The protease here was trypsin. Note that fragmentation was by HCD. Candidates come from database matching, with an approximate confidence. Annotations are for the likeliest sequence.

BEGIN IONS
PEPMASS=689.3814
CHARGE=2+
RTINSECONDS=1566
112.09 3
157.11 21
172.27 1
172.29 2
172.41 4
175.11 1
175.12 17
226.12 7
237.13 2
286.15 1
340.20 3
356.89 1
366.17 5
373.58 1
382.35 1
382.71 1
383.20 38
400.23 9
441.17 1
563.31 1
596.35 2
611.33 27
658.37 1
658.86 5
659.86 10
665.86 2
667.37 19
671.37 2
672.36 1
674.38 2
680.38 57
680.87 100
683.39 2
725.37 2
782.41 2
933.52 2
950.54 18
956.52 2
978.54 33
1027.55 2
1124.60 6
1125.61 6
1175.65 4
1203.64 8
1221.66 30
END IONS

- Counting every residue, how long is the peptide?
  13 residues long.

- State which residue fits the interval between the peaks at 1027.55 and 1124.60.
  The gap is 97.05, which matches proline (P), residue mass 97.05.

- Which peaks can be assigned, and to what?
  175.12  y(1) +R
400.23  y(3) +PQ
596.35  y(5) +PV
683.39  y(6) +S
956.52  y(9) +TAT
1027.55  y(10) +A
1124.60  y(11) +P
1221.66  y(12) +P
611.33  y(12)^2+
782.41  b(8)
978.54  b(10) +PV
1203.64  b(12) +PQ
157.11  y(1)-H2O
286.15  y(2)-NH3
383.20  y(3)-NH3
237.13  b(2)-NH3
382.71  b(8)-H2O^2+
950.54  a(10)
1175.65  a(12)
680.38  prec-H2O^2+
680.87  prec-NH3^2+
226.12  PQ internal
112.09  imm. R-NH3
1125.61  y(11) isotope

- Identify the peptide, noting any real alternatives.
  RPPATATSPVPQR
ID confidence: 99%

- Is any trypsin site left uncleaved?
  No missed cleavages.

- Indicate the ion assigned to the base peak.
  m/z 680.87 is labelled prec-NH3^2+, which refers to the whole peptide after loss of ammonia.

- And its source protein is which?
  C-type lectin domain family 14 member A (CLEC14A, Q86T13), residues 305 to 317.

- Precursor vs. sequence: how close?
  That is an error of -3.0 ppm, since the calculated m/z is 689.3835.